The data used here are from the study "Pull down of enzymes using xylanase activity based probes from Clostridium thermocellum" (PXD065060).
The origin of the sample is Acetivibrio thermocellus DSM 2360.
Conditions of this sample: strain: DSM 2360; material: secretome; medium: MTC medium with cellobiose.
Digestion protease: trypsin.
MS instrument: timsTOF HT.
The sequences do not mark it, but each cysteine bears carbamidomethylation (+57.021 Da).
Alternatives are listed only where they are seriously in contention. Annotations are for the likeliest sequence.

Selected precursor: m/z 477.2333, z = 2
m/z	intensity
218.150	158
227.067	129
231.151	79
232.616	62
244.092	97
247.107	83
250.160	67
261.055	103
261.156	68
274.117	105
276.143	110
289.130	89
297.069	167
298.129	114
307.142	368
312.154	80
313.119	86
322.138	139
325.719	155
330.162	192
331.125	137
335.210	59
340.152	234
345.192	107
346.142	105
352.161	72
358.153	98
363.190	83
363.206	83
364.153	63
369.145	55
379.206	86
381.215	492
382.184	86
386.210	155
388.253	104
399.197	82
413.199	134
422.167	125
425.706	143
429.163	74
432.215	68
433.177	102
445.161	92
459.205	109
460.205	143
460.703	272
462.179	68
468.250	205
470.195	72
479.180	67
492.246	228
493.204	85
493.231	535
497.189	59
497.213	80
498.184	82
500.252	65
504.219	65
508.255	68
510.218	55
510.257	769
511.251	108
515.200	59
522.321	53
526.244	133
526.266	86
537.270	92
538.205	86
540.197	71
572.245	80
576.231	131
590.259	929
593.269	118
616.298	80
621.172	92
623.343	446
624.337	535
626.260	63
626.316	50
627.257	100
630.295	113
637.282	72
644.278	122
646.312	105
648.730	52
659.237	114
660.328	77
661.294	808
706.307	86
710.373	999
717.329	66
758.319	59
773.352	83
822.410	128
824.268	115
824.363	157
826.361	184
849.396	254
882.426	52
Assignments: 218.15 (y2); 227.07 (b2-NH3); 244.09 (b2); 313.12 (b3-H2O); 331.13 (b3); 346.14 (EYA-H2O internal); 364.15 (EYA internal); 381.22 (y3); 459.21 (ESIE internal); 492.25 (y4-H2O); 493.23 (y4-NH3); 510.26 (y4); 623.34 (y5); 710.37 (y6)
Best hit: NESIEYAK, secure, 99%
Mods: none; Precursor mass error: +2.0 ppm; Matched intensity: 28%; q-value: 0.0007; Source protein: Protein translocase subunit SecD (secD, A3DDV9); Protein's organism: Acetivibrio thermocellus; Precursor neutral mass: 952.452 Da
Likely interfering peptide: KYAPADCK/2 at m/z 476.73, with 307.14 (y2); 363.21 (b3); 590.26 (y5); 661.29 (y6); 824.36 (y7)